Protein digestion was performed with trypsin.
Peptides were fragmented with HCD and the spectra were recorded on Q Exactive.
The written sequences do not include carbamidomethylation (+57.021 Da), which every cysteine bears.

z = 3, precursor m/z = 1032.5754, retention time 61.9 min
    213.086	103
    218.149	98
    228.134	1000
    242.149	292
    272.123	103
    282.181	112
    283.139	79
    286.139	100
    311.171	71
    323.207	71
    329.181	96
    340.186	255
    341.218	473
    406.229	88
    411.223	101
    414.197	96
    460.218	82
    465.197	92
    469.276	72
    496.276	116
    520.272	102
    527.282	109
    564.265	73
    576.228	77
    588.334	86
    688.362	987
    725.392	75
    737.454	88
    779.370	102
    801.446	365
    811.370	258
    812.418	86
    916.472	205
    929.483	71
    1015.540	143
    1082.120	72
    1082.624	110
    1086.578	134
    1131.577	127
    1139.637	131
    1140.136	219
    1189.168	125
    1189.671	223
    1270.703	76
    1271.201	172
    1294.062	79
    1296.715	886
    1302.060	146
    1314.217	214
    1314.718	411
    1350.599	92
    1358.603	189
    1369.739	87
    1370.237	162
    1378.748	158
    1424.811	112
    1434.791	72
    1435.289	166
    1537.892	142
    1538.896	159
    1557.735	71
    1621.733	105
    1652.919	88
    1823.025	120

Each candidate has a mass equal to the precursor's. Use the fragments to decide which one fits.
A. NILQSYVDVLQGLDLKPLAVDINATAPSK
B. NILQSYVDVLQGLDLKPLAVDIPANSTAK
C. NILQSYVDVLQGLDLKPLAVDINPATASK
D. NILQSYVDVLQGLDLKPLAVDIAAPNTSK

Candidate B. A count of matched b and y ions gives 19 for A, 22 for B, 20 for C and 19 for D.

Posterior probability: 0.99
Fragment assignments: 228.134 -> b2, 688.362 -> y7, 1296.715 -> y13, 341.218 -> b3, 1314.718 -> y25^2 M+1, 801.446 -> y8, 242.149 -> internal-LQ, 1189.671 -> y23^2 M+1, 1140.136 -> y22^2 M+1, 1314.217 -> y25^2, 916.472 -> y9, 1271.201 -> y24^2 M+1, 1435.289 -> y27^2 M+1, 1370.237 -> y26-NH3^2 M+1, 1538.896 -> y15 M+1, 1015.540 -> y10, 1537.892 -> y15, 1086.578 -> y11, 1139.637 -> y22^2, 1189.168 -> y23^2, 1823.025 -> y18, 496.276 -> internal-PLAVD, 1424.811 -> y14, 282.181 -> internal-PLA, 1082.624 -> y21^2 M+1, 520.272 -> y5, 286.139 -> internal-GLD, 218.149 -> y2, 414.197 -> internal-QGLD, 329.181 -> internal-LQS, 465.197 -> internal-SYVD, 406.229 -> y4, 1652.919 -> y16, 1369.739 -> y26-NH3^2, 283.139 -> internal-PAN, 1270.703 -> y24^2, 469.276 -> b4, 1082.120 -> y21^2, 1434.791 -> y27^2, 323.207 -> b3-H2O, 311.171 -> internal-LQS-H2O